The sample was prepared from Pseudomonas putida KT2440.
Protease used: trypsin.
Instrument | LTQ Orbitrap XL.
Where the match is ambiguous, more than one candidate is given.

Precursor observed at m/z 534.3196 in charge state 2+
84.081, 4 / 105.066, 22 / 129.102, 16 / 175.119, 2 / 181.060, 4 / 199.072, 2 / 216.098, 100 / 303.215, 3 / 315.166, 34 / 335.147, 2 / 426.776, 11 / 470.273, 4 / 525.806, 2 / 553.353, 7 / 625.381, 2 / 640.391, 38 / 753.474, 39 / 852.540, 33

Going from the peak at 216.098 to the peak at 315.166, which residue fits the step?
That is a gap of 99.068, so it matches valine (V) (residue mass 99.068).

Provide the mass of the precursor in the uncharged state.
Using (m/z − 1.00728) × 2, the mass is 1066.625 Da.

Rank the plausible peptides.
SQVISHIRK (almost certain)

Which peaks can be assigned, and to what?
{"303.22": "y2", "553.35": "y4", "640.39": "y5", "753.47": "y6", "852.54": "y7", "426.78": "y7^2", "216.10": "b2", "315.17": "b3", "129.10": "y1-18", "199.07": "b2-17", "525.81": "parent-17^2", "84.08": "K-17 immonium"}

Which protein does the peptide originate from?
Lysine--tRNA ligase (lysS, Q88MS3), residues 183 to 191.